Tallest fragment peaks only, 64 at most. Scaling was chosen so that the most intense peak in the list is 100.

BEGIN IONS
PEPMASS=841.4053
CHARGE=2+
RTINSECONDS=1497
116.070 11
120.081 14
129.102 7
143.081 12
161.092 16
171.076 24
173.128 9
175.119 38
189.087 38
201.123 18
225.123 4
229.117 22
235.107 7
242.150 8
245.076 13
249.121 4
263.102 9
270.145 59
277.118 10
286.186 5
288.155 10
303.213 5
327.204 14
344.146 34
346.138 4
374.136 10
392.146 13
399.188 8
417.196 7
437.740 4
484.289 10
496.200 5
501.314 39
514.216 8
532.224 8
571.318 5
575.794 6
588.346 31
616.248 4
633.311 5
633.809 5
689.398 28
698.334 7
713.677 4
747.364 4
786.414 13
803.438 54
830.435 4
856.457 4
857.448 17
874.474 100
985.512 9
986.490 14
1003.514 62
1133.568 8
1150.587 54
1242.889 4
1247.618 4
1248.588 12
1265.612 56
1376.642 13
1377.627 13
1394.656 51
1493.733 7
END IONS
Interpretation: STVEDFEANTSPTKR
Confidence: 0.99
Modified residues: none
Calculated mass: 1680.7955 Da
Precursor error: +0.3 ppm
Residues the ladder does not order: S1-T2, P12-T13
Fragment annotation:
874.474 y8
1003.514 y9
270.145 b3-H2O
1265.612 y11
1150.587 y10
803.438 y7
1394.656 y12
501.314 y4
189.087 b2
175.119 y1
344.146 int VED
588.346 y5
689.398 y6
171.076 b2-H2O
229.117 int VE
201.123 int TV
857.448 y8-NH3
161.092 a2
327.204 int PTK
120.081 F immonium
986.490 y9-NH3
1377.627 y12-NH3
245.076 int ED
1376.642 y12-H2O
786.414 y7-NH3
392.146 int EDF
1248.588 y11-NH3
484.289 y4-NH3
288.155 b3
277.118 int FE
374.136 int EDF-H2O
173.128 int TV-CO
263.102 int DF
985.512 y9-H2O
399.188 b4-H2O
514.216 b5-H2O
1133.568 y10-NH3
532.224 b5
417.196 b4
235.107 int DF-CO
1493.733 y13
575.794 y10^2
633.809 y11^2 iso1
303.213 y2
571.318 y5-NH3
633.311 y11^2
286.186 y2-NH3
437.740 y8^2
747.364 y13^2
856.457 y8-H2O

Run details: The sample: run type: standard. Fragmentation mode: HCD. These are synthetic peptides, not a digest.